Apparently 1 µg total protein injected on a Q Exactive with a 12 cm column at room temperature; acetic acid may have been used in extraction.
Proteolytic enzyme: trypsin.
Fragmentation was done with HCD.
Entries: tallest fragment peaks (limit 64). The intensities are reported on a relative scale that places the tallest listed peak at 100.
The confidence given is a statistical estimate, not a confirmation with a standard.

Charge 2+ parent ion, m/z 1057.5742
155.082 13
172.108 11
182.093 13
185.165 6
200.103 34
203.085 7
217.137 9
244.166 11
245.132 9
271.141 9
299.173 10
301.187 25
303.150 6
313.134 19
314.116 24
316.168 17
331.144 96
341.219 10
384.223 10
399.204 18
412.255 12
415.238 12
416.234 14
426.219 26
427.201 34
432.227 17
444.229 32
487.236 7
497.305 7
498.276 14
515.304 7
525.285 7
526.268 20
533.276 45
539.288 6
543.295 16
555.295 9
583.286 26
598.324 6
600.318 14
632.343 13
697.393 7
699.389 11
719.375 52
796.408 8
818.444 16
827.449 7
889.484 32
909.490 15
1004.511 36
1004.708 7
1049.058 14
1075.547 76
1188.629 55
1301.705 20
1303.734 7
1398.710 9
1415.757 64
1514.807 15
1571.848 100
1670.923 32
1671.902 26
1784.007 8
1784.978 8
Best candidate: QAMLVGVNLLADAVSVTMGPK
P(correct): 0.99
Runners-up: -
PTMs: none
Elemental formula: C92H160N24O28S2
Matched intensity: 88%
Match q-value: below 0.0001
Stretches of unproven order: Q1-A2, P20-K21
Peak identities:
| m/z | ion |
|---|---|
| 155.082 | internal-GP |
| 172.108 | a2 |
| 182.093 | b2-H2O |
| 200.103 | b2 |
| 203.085 | internal-AM |
| 217.137 | internal-ML-CO |
| 244.166 | y2 |
| 245.132 | internal-ML |
| 271.141 | internal-GVN |
| 301.187 | y3 |
| 303.150 | a3 |
| 313.134 | b3-H2O |
| 314.116 | b3-NH3 |
| 316.168 | internal-AML |
| 331.144 | b3 |
| 341.219 | internal-NLL |
| 384.223 | internal-GVNL |
| 412.255 | internal-NLLA |
| 415.238 | internal-AMLV |
| 416.234 | a4 |
| 426.219 | b4-H2O |
| 427.201 | b4-NH3 |
| 432.227 | y4 |
| 444.229 | b4 |
| 515.304 | a5 |
| 525.285 | b5-H2O |
| 526.268 | b5-NH3 |
| 533.276 | y5 |
| 543.295 | b5 |
| 583.286 | b6-NH3 |
| 600.318 | b6 |
| 632.343 | y6 |
| 699.389 | b7 |
| 719.375 | y7 |
| 796.408 | b8-NH3 |
| 818.444 | y8 |
| 827.449 | y17-NH3++ |
| 889.484 | y9 |
| 909.490 | b9-NH3 |
| 1004.511 | y10 |
| 1049.058 | parent-NH3++ |
| 1075.547 | y11 |
| 1188.629 | y12 |
| 1301.705 | y13 |
| 1415.757 | y14 |
| 1571.848 | y16 |
| 1670.923 | y17 |
| 1784.007 | y18 |